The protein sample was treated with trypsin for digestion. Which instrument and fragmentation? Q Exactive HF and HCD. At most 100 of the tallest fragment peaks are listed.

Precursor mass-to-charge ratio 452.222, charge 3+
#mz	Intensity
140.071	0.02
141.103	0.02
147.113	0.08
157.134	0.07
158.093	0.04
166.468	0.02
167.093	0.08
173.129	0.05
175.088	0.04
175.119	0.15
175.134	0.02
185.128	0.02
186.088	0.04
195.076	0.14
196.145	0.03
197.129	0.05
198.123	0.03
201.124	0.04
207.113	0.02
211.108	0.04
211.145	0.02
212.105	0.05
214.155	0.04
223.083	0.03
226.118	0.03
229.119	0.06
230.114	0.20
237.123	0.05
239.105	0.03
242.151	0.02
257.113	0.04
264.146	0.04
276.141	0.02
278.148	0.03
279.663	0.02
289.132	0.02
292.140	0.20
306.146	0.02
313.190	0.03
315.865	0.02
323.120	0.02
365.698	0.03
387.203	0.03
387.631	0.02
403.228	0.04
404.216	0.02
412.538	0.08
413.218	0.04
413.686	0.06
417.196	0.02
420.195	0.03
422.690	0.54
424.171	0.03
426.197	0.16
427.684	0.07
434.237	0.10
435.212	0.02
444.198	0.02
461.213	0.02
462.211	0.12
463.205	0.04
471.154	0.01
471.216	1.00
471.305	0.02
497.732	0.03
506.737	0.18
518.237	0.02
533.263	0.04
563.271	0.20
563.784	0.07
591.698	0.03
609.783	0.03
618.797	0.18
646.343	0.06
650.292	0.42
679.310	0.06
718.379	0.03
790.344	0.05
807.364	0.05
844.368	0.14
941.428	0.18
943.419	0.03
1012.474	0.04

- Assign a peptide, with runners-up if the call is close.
  TQLAPH[Carbamidomethyl]SEQMR
Match confidence: strong, 90%
Competing matches: none in contention

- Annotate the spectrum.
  {"y1+ +R": 175.119, "y5+": 650.292, "y6+ +H[Carbamidomethyl]": 844.368, "y6++": 422.690, "y7+ +P": 941.428, "y7++": 471.216, "y8+ +A": 1012.474, "y8++": 506.737, "b2+ +TQ": 230.114, "y1-NH3+": 158.093, "y2-NH3+": 289.132, "y3-NH3+": 417.196, "y6-H2O++": 413.686, "y7-H2O++": 462.211, "y8-H2O++": 497.732, "y10-NH3++": 618.797, "b2-H2O+": 212.105, "int LA-CO": 157.134, "int LA": 185.128, "int QL-CO": 214.155, "int QL": 242.151, "int PH[Carbamidomethyl]-CO": 264.146, "int PH[Carbamidomethyl]": 292.140}

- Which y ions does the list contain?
  y1, y5, y6, y7 and y8.